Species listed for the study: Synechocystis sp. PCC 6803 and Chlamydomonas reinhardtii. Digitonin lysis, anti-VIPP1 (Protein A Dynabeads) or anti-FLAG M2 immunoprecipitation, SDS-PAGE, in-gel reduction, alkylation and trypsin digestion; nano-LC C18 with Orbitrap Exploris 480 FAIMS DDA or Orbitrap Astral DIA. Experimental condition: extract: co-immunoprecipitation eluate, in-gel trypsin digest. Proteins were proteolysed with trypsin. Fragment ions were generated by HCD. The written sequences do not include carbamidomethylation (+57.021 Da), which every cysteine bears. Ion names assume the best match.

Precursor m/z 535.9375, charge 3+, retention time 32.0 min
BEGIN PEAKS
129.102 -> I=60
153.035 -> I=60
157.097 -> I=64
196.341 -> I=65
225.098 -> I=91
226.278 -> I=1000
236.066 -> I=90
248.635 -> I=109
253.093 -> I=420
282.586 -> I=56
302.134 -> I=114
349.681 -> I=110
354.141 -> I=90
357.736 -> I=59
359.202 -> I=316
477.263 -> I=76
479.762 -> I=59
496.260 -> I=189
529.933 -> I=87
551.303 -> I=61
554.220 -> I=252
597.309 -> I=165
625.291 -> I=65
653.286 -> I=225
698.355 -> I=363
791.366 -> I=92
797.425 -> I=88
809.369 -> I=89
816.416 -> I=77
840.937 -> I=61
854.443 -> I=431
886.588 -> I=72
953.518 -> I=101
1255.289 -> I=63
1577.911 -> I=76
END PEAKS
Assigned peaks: y3 +PSR at 359.202 | y4 +H at 496.260 | y4++ at 248.635 | y5 +T at 597.309 | y6 +T at 698.355 | y6++ at 349.681 | y7 +V at 797.425 | y8 +G at 854.443 | y9 +V at 953.518 | y9++ at 477.263 | b2 +DH at 253.093 | b3 +T at 354.141 | b5 +AE at 554.220 | b6 +V at 653.286 | b8 +VG at 809.369 | b8-H2O at 791.366 | a2 at 225.098 | a6 at 625.291 | precursor-H2O+++ at 529.933 | int(VG-CO) at 129.102 | int(VG) at 157.097 | int(TAE) at 302.134
Potential peptides:
  DHTAEVVGVTTHPSR - 99%
Modifications: none | Theoretical neutral mass: 1604.7907 Da | Precursor error: -0.0 ppm | Bond coverage: 10 of 14 | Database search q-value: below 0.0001 | Protein match: Pre-mRNA-processing factor 19 (CHLRE_02g073650v5, A8I9S6) | Position in protein: 299-313 | Protein's organism: Chlamydomonas reinhardtii | Stretches of unproven order: D1-H2, A4-E5, P13-R15